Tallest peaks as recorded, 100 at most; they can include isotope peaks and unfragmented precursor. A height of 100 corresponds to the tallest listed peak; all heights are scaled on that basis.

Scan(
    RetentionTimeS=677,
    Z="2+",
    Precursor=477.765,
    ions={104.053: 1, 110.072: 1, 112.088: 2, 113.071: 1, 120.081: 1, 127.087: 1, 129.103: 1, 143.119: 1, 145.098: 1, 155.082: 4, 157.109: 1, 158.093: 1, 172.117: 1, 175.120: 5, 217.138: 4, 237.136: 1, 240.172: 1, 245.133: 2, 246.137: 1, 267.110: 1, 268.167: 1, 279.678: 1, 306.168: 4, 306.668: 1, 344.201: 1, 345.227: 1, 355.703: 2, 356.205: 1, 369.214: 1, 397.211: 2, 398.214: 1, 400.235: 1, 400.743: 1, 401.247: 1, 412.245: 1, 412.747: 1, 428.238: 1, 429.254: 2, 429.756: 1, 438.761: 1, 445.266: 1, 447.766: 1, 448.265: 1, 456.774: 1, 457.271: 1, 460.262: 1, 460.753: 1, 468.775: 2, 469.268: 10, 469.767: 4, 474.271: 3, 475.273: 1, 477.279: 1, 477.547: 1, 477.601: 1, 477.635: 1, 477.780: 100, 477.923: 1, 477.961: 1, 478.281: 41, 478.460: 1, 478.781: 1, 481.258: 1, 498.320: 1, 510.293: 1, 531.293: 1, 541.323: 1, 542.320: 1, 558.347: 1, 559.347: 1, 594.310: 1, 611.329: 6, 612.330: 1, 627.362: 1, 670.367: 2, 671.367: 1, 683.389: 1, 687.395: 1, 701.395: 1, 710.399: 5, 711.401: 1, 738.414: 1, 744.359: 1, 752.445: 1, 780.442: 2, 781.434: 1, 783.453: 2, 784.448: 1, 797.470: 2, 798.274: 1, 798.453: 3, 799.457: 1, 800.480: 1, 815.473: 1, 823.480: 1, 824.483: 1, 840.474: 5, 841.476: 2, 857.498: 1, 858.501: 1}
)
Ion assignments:
m/z 104.05: immonium M
m/z 110.07: immonium H
m/z 112.09: immonium R-NH3
m/z 157.11: y1-H2O
m/z 158.09: y1-NH3
m/z 175.12: y1
m/z 217.14: a2
m/z 245.13: b2
m/z 246.14: b2 isotope
m/z 306.17: y5++
m/z 306.67: y5++ isotope
m/z 344.20: b3
m/z 345.23: y3
m/z 355.70: y6++
m/z 356.21: y6++ isotope
m/z 412.25: y7++
m/z 412.75: y7++ isotope
m/z 474.27: y4
m/z 475.27: y4 isotope
m/z 481.26: b4
m/z 611.33: y5
m/z 612.33: y5 isotope
m/z 710.40: y6
m/z 711.40: y6 isotope
m/z 823.48: y7
m/z 824.48: y7 isotope
Top candidate: MLVHEGLR (confidence 99%)
Modifications: none
Molecular formula: C41H71N13O11S
Monoisotopic mass: 953.5117 Da
Bonds covered: 6 of 7
Protein: Beta-lactamase domain-containing protein (DEACI_1881, A0A8S0W320)
Location: 1-8

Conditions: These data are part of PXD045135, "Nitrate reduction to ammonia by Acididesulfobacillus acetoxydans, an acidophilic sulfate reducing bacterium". The material is from Acididesulfobacillus acetoxydans. Recorded for this sample: strain: DSM 29876; material: cells; medium: anoxic basal medium with glycerol and yeast extract; time: mid-exponential phase; treatment: sulfate as electron acceptor (20 mM sulfate). The protease here was trypsin. Fragmentation by HCD; spectra measured on Orbitrap Exploris 480.